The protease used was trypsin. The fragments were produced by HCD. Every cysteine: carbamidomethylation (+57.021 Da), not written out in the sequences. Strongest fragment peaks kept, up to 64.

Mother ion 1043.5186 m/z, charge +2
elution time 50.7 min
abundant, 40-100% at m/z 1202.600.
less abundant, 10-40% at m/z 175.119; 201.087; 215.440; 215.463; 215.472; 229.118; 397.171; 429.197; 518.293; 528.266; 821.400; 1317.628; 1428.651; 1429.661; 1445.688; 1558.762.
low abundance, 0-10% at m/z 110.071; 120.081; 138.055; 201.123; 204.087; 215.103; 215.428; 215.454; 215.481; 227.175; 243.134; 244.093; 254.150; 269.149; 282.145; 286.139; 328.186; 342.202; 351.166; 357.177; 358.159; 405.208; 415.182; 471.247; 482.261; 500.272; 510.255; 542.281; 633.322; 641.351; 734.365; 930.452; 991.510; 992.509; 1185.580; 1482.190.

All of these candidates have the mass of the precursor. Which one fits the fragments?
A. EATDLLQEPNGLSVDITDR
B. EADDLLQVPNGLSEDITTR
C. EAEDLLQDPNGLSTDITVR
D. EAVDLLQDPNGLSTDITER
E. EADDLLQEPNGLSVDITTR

Option D: EAVDLLQDPNGLSTDITER. The b and y ions that match come to 2 for A, 6 for B, 2 for C, 15 for D and 2 for E.

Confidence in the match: 0.99
Peak annotations: 175.119 y1, 405.208 y3, 518.293 y4, 633.322 y5, 734.365 y6, 821.400 y7, 991.510 y9, 1202.600 y11, 1317.628 y12, 1445.688 y13, 1558.762 y14, 201.087 b2, 415.182 b4, 528.266 b5, 641.351 b6, 1185.580 y11-NH3, 1428.651 y13-NH3, 282.145 b3-H2O, 397.171 b4-H2O, 510.255 b5-H2O, 500.272 a5, 201.123 internal LS, 215.103 internal VD, 227.175 internal LL, 229.118 internal DL, 244.093 internal QD, 286.139 internal AVD, 328.186 internal VDL, 342.202 internal DLL, 357.177 internal LQD, 1429.661 y13-NH3 iso1